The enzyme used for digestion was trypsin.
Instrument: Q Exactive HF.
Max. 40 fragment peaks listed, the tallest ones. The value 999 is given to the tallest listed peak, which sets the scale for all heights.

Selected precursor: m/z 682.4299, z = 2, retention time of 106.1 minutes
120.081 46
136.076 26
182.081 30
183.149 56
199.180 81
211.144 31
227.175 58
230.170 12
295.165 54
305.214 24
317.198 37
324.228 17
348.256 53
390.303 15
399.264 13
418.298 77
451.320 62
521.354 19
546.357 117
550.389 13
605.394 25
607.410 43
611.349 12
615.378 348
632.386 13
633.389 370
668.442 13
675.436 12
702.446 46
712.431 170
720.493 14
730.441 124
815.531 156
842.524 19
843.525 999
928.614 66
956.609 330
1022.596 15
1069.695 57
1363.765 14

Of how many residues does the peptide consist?
It has 9 residues.

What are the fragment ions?
182.081 = y1 +Y, 295.165 = y2 +L, 418.298 = b1 +[TMTpro]-L, 546.357 = b2 +Q, 633.389 = b3 +S, 730.441 = b4 +P, 843.525 = b5 +I, 956.609 = b6 +I, 1069.695 = b7 +L, 615.378 = b3-18, 712.431 = b4-18, 390.303 = a1, 605.394 = a3, 702.446 = a4, 815.531 = a5, 928.614 = a6, 183.149 = internal PI-28, 199.180 = internal II-28, 211.144 = internal PI, 227.175 = internal II, 324.228 = internal PII, 136.076 = imm. Y, 305.214 = intact tag

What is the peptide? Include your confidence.
[TMTpro]-LQSPIILLY (confidence 99%)

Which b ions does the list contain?
b1, b2, b3, b4, b5, b6 and b7.

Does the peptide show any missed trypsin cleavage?
Missed sites: 0.

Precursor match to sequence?
A theoretical m/z of 682.4296 puts the error at +0.4 ppm.